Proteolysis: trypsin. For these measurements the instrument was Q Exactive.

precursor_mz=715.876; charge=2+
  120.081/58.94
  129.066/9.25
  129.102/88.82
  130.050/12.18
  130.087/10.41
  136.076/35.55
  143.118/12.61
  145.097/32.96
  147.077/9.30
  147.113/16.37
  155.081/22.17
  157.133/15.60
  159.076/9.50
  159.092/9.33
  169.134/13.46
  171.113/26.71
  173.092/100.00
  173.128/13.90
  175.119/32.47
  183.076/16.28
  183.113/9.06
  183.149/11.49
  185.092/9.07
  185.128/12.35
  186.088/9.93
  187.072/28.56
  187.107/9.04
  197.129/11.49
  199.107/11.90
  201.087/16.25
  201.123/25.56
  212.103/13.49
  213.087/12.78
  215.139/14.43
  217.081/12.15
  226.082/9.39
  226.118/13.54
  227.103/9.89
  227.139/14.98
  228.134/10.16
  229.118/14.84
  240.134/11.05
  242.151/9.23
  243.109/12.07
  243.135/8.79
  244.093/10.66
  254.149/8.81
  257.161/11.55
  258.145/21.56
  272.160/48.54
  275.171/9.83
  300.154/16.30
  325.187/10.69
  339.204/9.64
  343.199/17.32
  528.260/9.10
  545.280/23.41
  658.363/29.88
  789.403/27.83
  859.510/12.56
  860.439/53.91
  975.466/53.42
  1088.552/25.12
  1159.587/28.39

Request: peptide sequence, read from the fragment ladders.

Taking the precursor at m/z 715.876 with its charge of 2+, we get a neutral mass of 1429.737 Da.

y ions read from the C-terminal end; the starting point is water plus a proton (19.018):
y1 175.119: +156.101 = R
y? 545.280: +370.161 = residues not identified by this step
y? 658.363: +113.083 = L/I
y? 789.403: +131.040 = M
y? 860.439: +71.036 = A
y? 975.466: +115.027 = D
y? 1088.552: +113.086 = L/I
y? 1159.587: +71.035 = A
Subtract the last y ion from the whole peptide (MH+): 271.16 = residues not identified by this step

b ladder, read from the N-terminal end, beginning with a proton (1.007):
b2 173.092: +172.085 = maybe A + T; order not shown
b3 272.160: +99.068 = V
b4 343.199: +71.039 = A

These steps get as far as (172.085 Da)VALDAML(370.161 Da)R, leaving the gaps open. I and L are not distinguished.

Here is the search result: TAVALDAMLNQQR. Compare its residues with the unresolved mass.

172.085 = TA (calculated 172.085)
370.161 = NQQ (calculated 370.160)
Calculated mass 1429.735 Da; observed 1429.737 Da.

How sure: 0.99
Fragment matches: 175.119 -> y1, 545.280 -> y4, 658.363 -> y5, 789.403 -> y6, 860.439 -> y7, 975.466 -> y8, 1088.552 -> y9, 1159.587 -> y10, 173.092 -> b2, 272.160 -> b3, 343.199 -> b4, 155.081 -> b2-18, 254.149 -> b3-18, 325.187 -> b4-18, 145.097 -> a2, 143.118 -> internal AV-28, 157.133 -> internal AL-28, 159.076 -> internal DA-28, 171.113 -> internal AV, 185.128 -> internal AL, 187.072 -> internal DA, 201.123 -> internal LD-28, 228.134 -> internal LN, 229.118 -> internal LD, 242.151 -> internal AVA, 243.109 -> internal NQ, 300.154 -> internal ALD